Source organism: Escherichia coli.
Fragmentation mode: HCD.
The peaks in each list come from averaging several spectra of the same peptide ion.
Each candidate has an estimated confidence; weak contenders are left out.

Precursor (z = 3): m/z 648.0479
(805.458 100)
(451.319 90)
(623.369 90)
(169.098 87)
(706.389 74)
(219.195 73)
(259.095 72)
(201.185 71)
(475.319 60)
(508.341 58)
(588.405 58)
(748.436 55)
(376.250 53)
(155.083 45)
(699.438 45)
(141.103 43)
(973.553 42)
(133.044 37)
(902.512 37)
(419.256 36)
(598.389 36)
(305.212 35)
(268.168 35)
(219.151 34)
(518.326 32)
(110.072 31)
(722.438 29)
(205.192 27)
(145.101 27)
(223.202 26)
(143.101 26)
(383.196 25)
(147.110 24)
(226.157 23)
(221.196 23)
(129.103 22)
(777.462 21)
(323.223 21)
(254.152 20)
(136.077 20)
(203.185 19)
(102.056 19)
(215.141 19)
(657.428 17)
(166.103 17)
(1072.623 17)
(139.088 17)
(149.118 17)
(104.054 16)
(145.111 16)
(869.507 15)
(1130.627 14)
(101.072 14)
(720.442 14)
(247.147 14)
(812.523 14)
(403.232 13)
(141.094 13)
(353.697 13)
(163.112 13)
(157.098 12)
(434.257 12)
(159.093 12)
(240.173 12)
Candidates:
1) [+304.2054]-AVLC[+57.0215]PGVEITFK[+304.2054] (confidence 0.98)
Mods: an iTRAQ 8-plex tag on the N-terminus, carbamidomethylation on C4 and an iTRAQ 8-plex tag on K12; Elemental formula: C75[13C]14H148N20[15N]2O23S; Intensity explained: 29%; Bond coverage: 9 of 11; Protein's organism: Escherichia coli; Residues whose order the peaks leave open: P5-G6, V7-E8
Matched peaks: 451.319 is y(1); 598.389 is y(2); 699.438 is y(3); 812.523 is y(4); 376.250 is b(1); 475.319 is b(2); 588.405 is b(3); 748.436 is b(4); 902.512 is b(6); 1130.627 is b(8); 720.442 is a(4); 254.152 is internal PGV; 383.196 is internal PGVE; 102.056 is E immonium; 133.044 is C(cam) immonium; 305.212 is whole tag